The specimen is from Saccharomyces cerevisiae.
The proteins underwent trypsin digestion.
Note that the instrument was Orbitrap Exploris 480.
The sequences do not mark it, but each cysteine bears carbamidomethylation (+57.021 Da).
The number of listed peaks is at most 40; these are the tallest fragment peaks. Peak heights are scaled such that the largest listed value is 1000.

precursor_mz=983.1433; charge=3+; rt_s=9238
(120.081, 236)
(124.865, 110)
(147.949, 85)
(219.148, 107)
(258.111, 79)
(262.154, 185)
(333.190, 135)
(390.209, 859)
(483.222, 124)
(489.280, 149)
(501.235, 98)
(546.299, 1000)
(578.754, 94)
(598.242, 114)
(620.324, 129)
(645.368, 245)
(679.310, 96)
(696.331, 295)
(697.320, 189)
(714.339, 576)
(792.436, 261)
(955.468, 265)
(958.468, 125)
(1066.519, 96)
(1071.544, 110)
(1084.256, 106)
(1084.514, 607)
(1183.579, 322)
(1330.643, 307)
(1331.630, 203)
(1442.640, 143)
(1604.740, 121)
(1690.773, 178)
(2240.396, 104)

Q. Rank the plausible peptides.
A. ATAGEANVPFLSVSGSEFVEM[Dioxidation]FVGVGASR 0.90

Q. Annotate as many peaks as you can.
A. 120.08 (immonium F); 258.11 (internal AGE); 262.15 (y2+); 333.19 (y3+); 390.21 (y4+); 483.22 (b6-H2O+); 489.28 (y5+); 501.24 (b6+); 546.30 (y6+); 598.24 (b7-NH3+); 645.37 (y7+); 696.33 (b8-H2O+); 697.32 (b8-NH3+); 714.34 (b8+); 792.44 (y8+); 955.47 (y9+); 958.47 (b10+); 1066.52 (y10-H2O+); 1071.54 (b11+); 1084.51 (y10+); 1183.58 (y11+); 1330.64 (y12+); 1442.64 (y13-NH3+); 1690.77 (y16+)

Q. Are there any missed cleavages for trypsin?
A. No.